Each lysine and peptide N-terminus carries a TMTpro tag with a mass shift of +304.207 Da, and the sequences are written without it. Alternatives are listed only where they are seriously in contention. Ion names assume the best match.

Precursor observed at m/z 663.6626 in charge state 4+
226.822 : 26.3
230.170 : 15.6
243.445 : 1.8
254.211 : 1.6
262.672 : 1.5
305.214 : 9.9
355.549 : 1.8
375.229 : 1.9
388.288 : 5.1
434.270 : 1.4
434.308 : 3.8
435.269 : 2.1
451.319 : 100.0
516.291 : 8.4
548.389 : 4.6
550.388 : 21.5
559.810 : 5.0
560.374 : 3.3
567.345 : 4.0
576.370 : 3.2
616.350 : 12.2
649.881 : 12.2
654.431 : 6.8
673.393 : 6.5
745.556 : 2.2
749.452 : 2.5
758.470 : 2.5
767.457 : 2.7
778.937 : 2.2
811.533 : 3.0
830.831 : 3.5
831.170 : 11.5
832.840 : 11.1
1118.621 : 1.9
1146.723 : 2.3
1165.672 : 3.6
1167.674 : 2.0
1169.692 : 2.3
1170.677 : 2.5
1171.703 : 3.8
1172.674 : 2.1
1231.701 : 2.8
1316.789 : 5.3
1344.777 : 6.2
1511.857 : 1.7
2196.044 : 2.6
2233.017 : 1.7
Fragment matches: y1 = 451.32 | y2 = 550.39 | b8 2+ = 616.35 | intact tag = 305.21 | b6 2+ = 516.29 | y6 2+ = 654.43 | b9 = 1344.78 | a9 = 1316.79 | b7 2+ = 559.81 | y4 2+ = 548.39 | b8 = 1231.70 | int(IPDK) = 758.47 | b11 2+ = 778.94 | b7 = 1118.62
Best match: VRENLDSLIPDKLVK (prob. 99%)
Molecular formula: C101[13C]21H210N24[15N]6O33 | Theoretical neutral mass: 2650.6203 Da | Matched intensity: 55% | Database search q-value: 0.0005 | Taxon: Bdellovibrio bacteriovorus | Precursor neutral mass: 2650.621 Da | Order taken from the database: V1-D6, P10-D11, K12-L13

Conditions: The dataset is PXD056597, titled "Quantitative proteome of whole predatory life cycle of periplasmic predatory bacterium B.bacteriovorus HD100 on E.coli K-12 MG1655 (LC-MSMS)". Sampled organism(s): Bdellovibrio bacteriovorus HD100. Sample conditions: strain: HD100 and K-12 MG1655; material: cell pellet; genotype: wild type; medium: Ca/HEPES buffer. For digestion, trypsin was used. Data acquired on Orbitrap Fusion Lumos.